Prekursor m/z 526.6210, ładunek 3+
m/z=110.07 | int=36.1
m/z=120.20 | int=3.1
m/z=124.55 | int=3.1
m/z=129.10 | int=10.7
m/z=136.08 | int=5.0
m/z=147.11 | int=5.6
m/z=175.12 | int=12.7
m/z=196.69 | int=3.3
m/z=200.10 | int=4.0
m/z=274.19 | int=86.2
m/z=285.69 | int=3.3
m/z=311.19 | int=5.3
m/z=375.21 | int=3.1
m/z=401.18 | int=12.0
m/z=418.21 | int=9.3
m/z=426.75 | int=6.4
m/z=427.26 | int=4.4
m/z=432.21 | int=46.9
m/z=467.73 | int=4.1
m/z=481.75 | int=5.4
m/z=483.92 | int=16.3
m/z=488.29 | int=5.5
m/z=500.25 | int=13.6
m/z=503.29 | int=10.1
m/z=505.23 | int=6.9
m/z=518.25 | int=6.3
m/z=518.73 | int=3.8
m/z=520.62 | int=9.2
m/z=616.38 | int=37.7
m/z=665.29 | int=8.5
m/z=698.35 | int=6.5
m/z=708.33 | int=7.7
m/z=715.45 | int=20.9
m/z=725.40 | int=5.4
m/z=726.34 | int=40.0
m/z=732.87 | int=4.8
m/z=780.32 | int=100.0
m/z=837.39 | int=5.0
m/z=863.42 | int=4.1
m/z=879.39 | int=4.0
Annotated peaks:
* 147.11 = y(1)+ +K
* 503.29 = y(4)+ +ARE
* 616.38 = y(5)+ +I
* 715.45 = y(6)+ +V
* 426.75 = y(7)++ +H
* 401.18 = b(3)+ +RED
* 500.25 = b(4)+ +V
* 726.34 = b(6)+ +PE
* 863.42 = b(7)+ +H
* 432.21 = b(7)++
* 129.10 = y(1)-H2O+
* 708.33 = b(6)-H2O+
* 698.35 = a(6)+
* 520.62 = prec-H2O+++
* 110.07 = imm H
Peptide matches:
1) REDVPEHVIAREK (confidence 0.99)
Formula: C67H112N22O22
Theoretical neutral mass: 1576.8322 Da
Protein match: Elongation factor Ts (tsf, A0A1M6B2X9)
Position in protein: 112-124

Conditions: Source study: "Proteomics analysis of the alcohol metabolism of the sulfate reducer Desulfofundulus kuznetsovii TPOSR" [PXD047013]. organism=Desulfofundulus sp. TPOSR. Sample conditions: strain: TPOSR (DSM 110707); genome: GCF_011393055.1; material: cells; treatment: lactate (20 mM) as electron donor; time: mid-exponential phase. The protease here was trypsin. The instrument was Orbitrap Exploris 480, and the fragmentation method was HCD.